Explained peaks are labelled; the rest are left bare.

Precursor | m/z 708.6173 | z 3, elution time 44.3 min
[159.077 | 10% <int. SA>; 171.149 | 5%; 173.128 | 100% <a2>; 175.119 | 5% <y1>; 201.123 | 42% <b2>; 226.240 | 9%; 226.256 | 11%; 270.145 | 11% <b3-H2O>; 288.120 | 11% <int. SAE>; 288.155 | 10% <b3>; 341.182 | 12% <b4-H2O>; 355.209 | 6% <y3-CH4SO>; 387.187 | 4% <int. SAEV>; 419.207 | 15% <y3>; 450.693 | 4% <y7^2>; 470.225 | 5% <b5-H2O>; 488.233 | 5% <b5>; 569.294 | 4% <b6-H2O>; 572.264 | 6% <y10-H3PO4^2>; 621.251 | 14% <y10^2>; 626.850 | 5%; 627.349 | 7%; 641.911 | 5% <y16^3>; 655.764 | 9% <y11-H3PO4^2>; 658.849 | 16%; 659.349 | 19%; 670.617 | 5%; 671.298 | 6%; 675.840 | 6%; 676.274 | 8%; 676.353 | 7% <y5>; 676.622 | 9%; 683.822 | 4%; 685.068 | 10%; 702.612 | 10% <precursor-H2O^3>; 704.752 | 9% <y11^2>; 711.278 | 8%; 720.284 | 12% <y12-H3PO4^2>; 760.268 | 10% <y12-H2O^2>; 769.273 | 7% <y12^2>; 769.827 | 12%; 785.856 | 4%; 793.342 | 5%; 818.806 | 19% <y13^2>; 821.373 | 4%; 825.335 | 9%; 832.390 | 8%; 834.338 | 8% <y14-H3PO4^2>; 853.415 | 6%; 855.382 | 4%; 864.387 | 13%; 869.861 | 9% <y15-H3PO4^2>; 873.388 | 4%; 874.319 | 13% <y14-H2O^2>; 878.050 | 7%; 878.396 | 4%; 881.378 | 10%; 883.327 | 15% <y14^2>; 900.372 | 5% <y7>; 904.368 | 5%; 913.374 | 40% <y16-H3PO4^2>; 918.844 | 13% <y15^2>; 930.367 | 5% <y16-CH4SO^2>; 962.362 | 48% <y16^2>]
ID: SLSAEVES(+79.97)PEDGS(+79.97)RTPM(+15.99)R
Confidence: tentative
Could also be: SLSAEVES(+79.97)PEDGSRT(+79.97)PM(+15.99)R - tentative
Same sequence; the site is what is uncertain.

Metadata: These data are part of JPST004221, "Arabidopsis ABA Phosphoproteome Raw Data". The sample was prepared from Arabidopsis thaliana. Proteins were digested with trypsin. Acquisition: HCD on Q Exactive.